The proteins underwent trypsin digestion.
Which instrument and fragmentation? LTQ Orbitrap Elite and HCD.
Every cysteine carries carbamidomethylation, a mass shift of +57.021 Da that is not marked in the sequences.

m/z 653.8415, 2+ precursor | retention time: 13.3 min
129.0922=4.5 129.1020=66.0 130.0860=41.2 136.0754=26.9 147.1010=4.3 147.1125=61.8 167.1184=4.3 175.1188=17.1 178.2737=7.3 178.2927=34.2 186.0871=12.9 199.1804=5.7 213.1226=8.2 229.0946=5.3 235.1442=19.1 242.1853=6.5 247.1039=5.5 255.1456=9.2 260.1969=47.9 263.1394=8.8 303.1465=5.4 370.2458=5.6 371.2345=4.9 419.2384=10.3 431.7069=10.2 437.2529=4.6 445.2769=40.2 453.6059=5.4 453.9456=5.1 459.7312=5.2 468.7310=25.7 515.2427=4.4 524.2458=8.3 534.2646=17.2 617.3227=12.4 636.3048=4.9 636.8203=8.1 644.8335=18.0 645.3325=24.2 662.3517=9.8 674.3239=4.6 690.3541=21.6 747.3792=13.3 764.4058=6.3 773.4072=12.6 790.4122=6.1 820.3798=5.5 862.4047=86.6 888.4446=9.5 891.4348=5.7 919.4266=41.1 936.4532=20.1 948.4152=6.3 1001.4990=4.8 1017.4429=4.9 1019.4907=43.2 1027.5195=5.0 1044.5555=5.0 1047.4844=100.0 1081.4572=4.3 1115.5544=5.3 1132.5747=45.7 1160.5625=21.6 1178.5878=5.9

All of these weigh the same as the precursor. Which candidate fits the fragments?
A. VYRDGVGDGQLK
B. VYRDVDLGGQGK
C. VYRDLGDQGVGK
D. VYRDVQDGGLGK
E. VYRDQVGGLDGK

Option A: VYRDGVGDGQLK.

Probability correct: 0.99
Fragment assignments: {"1047.48": "b10", "862.40": "b8", "129.10": "y1-H2O", "147.11": "y1", "260.20": "y2", "1132.57": "a11", "1019.49": "a10", "130.09": "y1-NH3", "919.43": "b9", "445.28": "y4", "136.08": "Imm-Y", "645.33": "parent-NH3++", "690.35": "b6", "1160.56": "b11", "235.14": "a2", "644.83": "parent-H2O++", "534.26": "b4", "747.38": "b7", "186.09": "int(GQ)", "773.41": "y8", "617.32": "y6", "419.24": "b3", "431.71": "b8++", "888.44": "y9", "263.14": "b2", "524.25": "b10++", "242.19": "y2-H2O", "891.43": "a9", "370.25": "y3-H2O", "1027.52": "y10-NH3", "1044.56": "y10", "371.23": "y3-NH3", "515.24": "b10-H2O++"}